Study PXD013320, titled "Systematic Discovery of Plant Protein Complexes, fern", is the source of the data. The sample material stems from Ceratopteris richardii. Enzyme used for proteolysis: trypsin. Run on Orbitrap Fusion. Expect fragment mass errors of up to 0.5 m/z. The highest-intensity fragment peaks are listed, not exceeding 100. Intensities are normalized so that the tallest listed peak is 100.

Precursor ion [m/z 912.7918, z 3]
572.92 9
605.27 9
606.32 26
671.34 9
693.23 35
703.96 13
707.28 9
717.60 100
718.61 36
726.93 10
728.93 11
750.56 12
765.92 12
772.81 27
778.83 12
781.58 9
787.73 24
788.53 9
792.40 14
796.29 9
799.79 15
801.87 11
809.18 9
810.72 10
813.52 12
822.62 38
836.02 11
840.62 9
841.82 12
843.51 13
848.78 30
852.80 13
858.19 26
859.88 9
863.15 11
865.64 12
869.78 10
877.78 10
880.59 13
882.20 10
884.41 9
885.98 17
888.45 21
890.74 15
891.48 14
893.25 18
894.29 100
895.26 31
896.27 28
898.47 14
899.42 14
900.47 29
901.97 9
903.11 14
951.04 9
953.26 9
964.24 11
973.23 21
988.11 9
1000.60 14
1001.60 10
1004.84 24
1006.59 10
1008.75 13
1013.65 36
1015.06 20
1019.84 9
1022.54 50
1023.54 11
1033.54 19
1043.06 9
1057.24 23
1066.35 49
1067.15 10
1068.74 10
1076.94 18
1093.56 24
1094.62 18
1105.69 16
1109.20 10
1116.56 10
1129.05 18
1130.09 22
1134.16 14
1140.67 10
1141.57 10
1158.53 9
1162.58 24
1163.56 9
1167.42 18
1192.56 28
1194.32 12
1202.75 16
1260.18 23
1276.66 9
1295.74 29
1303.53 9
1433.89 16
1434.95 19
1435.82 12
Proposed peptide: RYEIVTGITEPEGVVAETVSDSADAK
ID confidence: 0.99
Also possible: none found
Theoretical neutral mass: 2735.3501 Da
Error: +1.3 ppm
Explained intensity: 28%
Bond coverage: 13 of 25
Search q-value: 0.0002
Observed mass: 2735.354 Da
Peak labels: y6 = 606.32 | y7 = 693.23 | y8 = 792.40 | b15^2 = 822.62 | b16^2 = 858.19 | y18^2 = 903.11 | b18^2 = 973.23 | y20^2 = 988.11 | b19-18^2 = 1013.65 | y10 or b19^2 = 1022.54 | b9 = 1033.54 | b20^2 = 1066.35 | y11 = 1093.56 | y11+i = 1094.62 | b10 = 1162.58 | b10+i = 1163.56 | y12 = 1192.56 | b23^2 = 1202.75 | b24^2 = 1260.18 | b25^2 = 1295.74